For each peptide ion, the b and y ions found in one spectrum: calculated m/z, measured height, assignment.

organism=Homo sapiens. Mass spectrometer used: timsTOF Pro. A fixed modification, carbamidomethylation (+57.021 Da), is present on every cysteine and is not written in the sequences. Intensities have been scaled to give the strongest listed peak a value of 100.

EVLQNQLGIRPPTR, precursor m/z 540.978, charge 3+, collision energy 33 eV
398.743 74 y7(2+)
455.285 87 y8(2+)
470.261 79 b4
470.272 43 y4
519.314 100 y9(2+)
640.365 59 y11(2+)
696.907 43 y12(2+)
746.441 68 y13(2+)
1151.664 36 y10

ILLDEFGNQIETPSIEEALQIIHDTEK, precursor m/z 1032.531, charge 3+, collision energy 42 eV
227.175 98 b2
548.803 81 y9(2+)
584.322 74 y10(2+)
584.329 100 b5
731.397 61 b6
742.373 34 y6
912.473 79 y16(2+)
976.994 39 y17(2+)
1030.520 31 b9
1033.536 74 y18(2+)
1096.600 19 y9
1154.587 34 y20(2+)
1256.632 67 y22(2+)

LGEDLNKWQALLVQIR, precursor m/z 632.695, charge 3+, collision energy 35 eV
288.203 69 y2
300.155 43 b3
415.182 51 b4
416.262 34 y3
515.330 51 y4
528.266 41 b5
542.775 48 b9(2+)
578.293 65 b10(2+)
628.414 100 y5
642.309 42 b6
684.909 61 y11(2+)
741.451 62 y12(2+)
741.498 84 y6
770.404 51 b7
798.965 53 y13(2+)
812.535 84 y7
891.997 8 y15(2+)
940.594 84 y8
956.484 43 b8
1084.542 32 b9
1126.673 40 y9
1155.579 28 b10
1368.811 20 y11

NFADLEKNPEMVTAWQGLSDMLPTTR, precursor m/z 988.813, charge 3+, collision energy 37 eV
474.267 98 y4
579.775 71 b10(2+)
587.351 62 y5
690.309 54 b6
694.829 51 b12(2+)
702.851 79 y12(2+)
718.392 39 y6
738.369 98 y13(2+)
745.353 59 b13(2+)
788.893 16 y14(2+)
818.404 29 b7
833.419 46 y7
873.911 80 b15(2+)
920.451 48 y8
932.447 35 b8
937.941 40 b16(2+)
966.451 50 b17(2+)
1016.995 100 y18(2+)
1022.993 63 b18(2+)
1033.535 49 y9
1066.510 65 b19(2+)
1090.556 67 y10
1158.543 34 b10
1189.543 69 b21(2+)
1246.085 82 b22(2+)
1289.583 54 b11
1316.641 47 y23(2+)
1388.651 62 b12
1395.659 42 b25(2+)
1404.694 41 y12
1475.731 15 y13

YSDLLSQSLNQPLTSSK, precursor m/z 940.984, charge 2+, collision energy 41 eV
321.177 74 y3
366.130 83 b3
422.225 71 y4
479.214 62 b4
535.309 53 y5
592.298 70 b5
632.361 100 y6
874.463 53 y8
1007.504 43 b9
1074.579 81 y10
1249.606 33 b11
1289.670 33 y12
1515.838 8 y14

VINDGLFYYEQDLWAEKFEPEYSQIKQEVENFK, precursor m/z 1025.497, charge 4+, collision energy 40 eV
327.203 55 b3
442.230 53 b4
499.251 100 b5
612.335 63 b6
759.404 45 b7
765.378 60 y6
922.467 31 b8
934.457 69 y15(2+)
1181.057 37 b19(2+)

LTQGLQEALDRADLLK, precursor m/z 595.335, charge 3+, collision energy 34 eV
692.893 100 y12(2+)
785.433 58 y14(2+)
943.557 60 y8
1143.637 24 y10
1441.801 57 y13

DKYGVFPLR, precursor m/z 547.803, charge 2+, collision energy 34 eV
385.256 62 y3
407.193 40 b3
464.214 45 b4
532.324 76 y4
563.282 77 b5
631.393 89 y5
688.414 74 y6
851.477 100 y7

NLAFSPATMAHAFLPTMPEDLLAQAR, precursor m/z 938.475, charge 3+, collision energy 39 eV
228.134 95 b2
299.171 51 b3
445.252 51 y4
506.775 33 y9(2+)
533.272 38 b5
558.336 28 y5
572.295 17 y10(2+)
671.345 100 y12(2+)
680.329 51 b13(2+)
786.447 61 y7
835.922 54 b16(2+)
901.442 54 b17(2+)
905.469 65 y16(2+)
1012.542 59 y9
1141.077 98 y21(2+)
1141.546 52 b11
1184.593 97 y22(2+)
1185.087 48 b22(2+)
1258.127 68 y23(2+)
1293.646 82 y24(2+)
1341.683 25 y12
1454.767 34 y13
1472.735 45 b14

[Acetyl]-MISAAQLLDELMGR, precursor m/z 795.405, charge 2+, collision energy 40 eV
232.140 5 y2
287.142 20 b2
363.181 22 y3
374.174 26 b3
445.212 48 b4
476.265 16 y4
516.249 47 b5
605.308 33 y5
644.307 24 b6
720.334 64 y6
757.391 31 b7
833.419 100 y7
870.475 7 b8
946.503 67 y8
985.502 4 b9
1074.561 46 y9
1114.545 5 b10
1145.598 42 y10
1216.635 8 y11
1227.629 1 b11
1303.667 13 y12
1358.669 1 b12
1416.752 2 y13

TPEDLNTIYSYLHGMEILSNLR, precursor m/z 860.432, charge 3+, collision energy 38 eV
443.177 51 b4
556.261 100 b5
585.308 76 y10(2+)
670.304 32 b6
723.382 51 y12(2+)
766.898 57 y13(2+)
774.372 72 b13(2+)
844.489 30 y7
848.430 48 y14(2+)
884.436 28 b8
975.529 59 y8
989.467 34 b17(2+)
1012.517 78 y17(2+)
1032.551 46 y9
1046.009 48 b18(2+)
1047.499 42 b9

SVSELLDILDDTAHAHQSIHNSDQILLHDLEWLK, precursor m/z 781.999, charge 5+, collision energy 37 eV
446.276 92 y3
470.748 81 y7(2+)
516.266 94 b5
575.319 44 y4
640.374 69 y10(2+)
688.403 45 y5
803.430 100 y6
930.984 53 y15(2+)
987.526 91 y16(2+)
1053.573 32 y8
1163.601 49 y19(2+)
1166.657 50 y9
1199.119 28 y20(2+)
1303.167 76 y22(2+)

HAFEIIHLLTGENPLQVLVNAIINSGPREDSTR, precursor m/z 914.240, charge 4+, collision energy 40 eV
356.172 15 b3
356.195 16 b6(2+)
363.199 15 y3
424.724 47 b7(2+)
478.226 11 y4
481.266 39 b8(2+)
485.214 14 b4
502.741 19 y9(2+)
537.808 73 b9(2+)
559.763 18 y10(2+)
588.332 38 b10(2+)
598.298 15 b5
607.268 5 y5
616.305 14 y11(2+)
616.843 19 b11(2+)
672.847 16 y12(2+)
681.364 31 b12(2+)
708.365 17 y13(2+)
711.382 37 b6
738.386 99 b13(2+)
765.387 36 y14(2+)
786.912 46 b14(2+)
814.921 100 y15(2+)
843.454 20 b15(2+)
848.441 23 b7
871.463 62 y16(2+)
907.483 25 b16(2+)
920.997 94 y17(2+)
957.018 12 b17(2+)
961.525 6 b8
985.027 67 y18(2+)
1004.476 8 y9
1013.560 27 b18(2+)
1041.569 17 y19(2+)
1063.094 12 b19(2+)
1074.609 11 b9
1090.095 49 y20(2+)
1120.115 6 b20(2+)
1147.117 27 y21(2+)
1155.634 22 b21(2+)
1175.657 10 b10
1211.638 20 y22(2+)
1212.176 9 b22(2+)
1231.603 12 y11
1232.679 11 b11
1240.149 11 y23(2+)
1268.718 7 b23(2+)
1290.672 53 y24(2+)
1347.214 13 y25(2+)
1361.721 17 b12
1403.756 13 y26(2+)
1415.724 2 y13
1475.764 11 b13

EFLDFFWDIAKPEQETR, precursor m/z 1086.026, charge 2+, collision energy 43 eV
759.363 99 y6
799.366 79 b6
887.458 60 y7
1213.556 100 b9
1284.594 38 b10